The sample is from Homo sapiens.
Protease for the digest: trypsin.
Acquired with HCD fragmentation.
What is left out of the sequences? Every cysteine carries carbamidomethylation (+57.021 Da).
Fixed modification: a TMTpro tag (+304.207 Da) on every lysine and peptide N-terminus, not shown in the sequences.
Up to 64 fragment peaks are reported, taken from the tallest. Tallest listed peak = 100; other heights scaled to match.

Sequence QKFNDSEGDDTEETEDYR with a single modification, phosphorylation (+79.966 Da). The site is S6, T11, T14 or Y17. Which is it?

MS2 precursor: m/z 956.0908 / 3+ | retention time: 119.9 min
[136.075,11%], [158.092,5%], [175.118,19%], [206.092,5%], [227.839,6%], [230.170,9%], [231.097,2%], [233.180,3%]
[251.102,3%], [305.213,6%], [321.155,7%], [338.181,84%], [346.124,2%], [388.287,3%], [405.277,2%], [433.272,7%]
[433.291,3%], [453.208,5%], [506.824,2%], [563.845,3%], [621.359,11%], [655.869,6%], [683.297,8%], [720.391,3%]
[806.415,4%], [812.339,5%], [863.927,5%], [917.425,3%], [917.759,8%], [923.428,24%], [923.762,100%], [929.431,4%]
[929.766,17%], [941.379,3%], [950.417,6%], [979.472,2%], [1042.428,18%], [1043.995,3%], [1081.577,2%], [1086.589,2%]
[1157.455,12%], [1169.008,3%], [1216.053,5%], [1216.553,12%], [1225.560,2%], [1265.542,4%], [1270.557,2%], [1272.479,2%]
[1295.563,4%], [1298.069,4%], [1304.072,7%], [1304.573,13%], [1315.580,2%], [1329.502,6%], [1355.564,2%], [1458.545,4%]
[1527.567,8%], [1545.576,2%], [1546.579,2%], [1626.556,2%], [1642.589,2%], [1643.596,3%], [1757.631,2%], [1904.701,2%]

Modification at S6 explains y8 at 1042.428, y9 at 1157.455 and y11 at 1329.502; modification at T11 does not. Ion evidence (y5 at 683.297, y8 at 1042.428 and y9 at 1157.455) fits S6, not T14. Take y2 at 338.181, y8 at 1042.428 and y9 at 1157.455: this evidence fits S6 and not Y17. The answer is S6, corresponding to QKFNDS[Phospho]EGDDTEETEDYR.

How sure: 0.99
Fragment ions:
y1	175.118
y2	338.181
y3	453.208
y5	683.297
y6	812.339
y7	941.379
y8	1042.428
y9	1157.455
y10	1272.479
y11	1329.502
y12	1458.545
b1	433.272
b2 2+	433.291
b3 2+	506.824
b4 2+	563.845
b5 2+	621.359
y1-NH3	158.092
y2-NH3	321.155
y13-H3PO4	1527.567
y14-H3PO4	1642.589
b6-H3PO4 2+	655.869
b7-H3PO4 2+	720.391
b9-H3PO4 2+	806.415
b10-H3PO4 2+	863.927
b16-H3PO4 2+	1216.053
a1	405.277
prec-H3PO4 3+	923.428
prec-NH3 3+	950.417
internal-TE	231.097
internal-DTE	346.124
imm Y	136.075
whole tag	305.213
b16-H3PO4 2+ 13C	1216.553
y14-H3PO4 13C	1643.596